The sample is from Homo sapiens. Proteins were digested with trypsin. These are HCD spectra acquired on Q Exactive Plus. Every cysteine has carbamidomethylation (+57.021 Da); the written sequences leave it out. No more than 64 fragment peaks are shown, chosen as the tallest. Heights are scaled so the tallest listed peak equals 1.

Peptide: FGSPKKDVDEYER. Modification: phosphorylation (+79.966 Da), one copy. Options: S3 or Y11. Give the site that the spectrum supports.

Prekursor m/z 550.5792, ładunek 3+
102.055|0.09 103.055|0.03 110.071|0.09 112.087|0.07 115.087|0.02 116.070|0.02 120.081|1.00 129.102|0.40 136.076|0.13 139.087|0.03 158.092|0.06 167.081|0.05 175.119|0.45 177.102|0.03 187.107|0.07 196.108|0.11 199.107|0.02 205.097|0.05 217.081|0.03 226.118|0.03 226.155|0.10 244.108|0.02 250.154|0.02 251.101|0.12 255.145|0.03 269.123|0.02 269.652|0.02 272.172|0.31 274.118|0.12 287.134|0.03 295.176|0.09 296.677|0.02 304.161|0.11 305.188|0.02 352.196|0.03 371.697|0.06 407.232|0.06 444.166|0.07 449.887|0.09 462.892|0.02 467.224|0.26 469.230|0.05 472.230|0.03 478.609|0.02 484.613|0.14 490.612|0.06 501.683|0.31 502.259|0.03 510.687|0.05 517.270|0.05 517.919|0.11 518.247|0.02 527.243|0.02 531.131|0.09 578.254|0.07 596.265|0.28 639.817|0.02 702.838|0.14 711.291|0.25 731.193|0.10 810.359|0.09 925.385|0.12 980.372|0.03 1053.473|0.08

Take y3 at 467.224, y4 at 596.265 and y5 at 711.291: this evidence fits S3 and not Y11. The modified residue is S3: FGS(+79.97)PKKDVDEYER.

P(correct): 99%
Peak labels: 120.081 [imm(F)]; 175.119 [y1]; 596.265 [y4]; 467.224 [y3]; 711.291 [y5]; 702.838 [y12-H3PO4++]; 136.076 [imm(Y)]; 274.118 [b3-H3PO4]; 925.385 [y7]; 517.919 [prec-H3PO4+++]; 304.161 [y2]; 226.155 [internal-PK]; 810.359 [y6]; 102.055 [imm(E)]; 1053.473 [y8]; 112.087 [imm(R-NH3)]; 578.254 [y4-H2O]; 158.092 [y1-NH3]; 371.697 [b7-H3PO4++]; 205.097 [b2]; 177.102 [a2]; 287.134 [y2-NH3]; 639.817 [y10++]; 527.243 [y8++]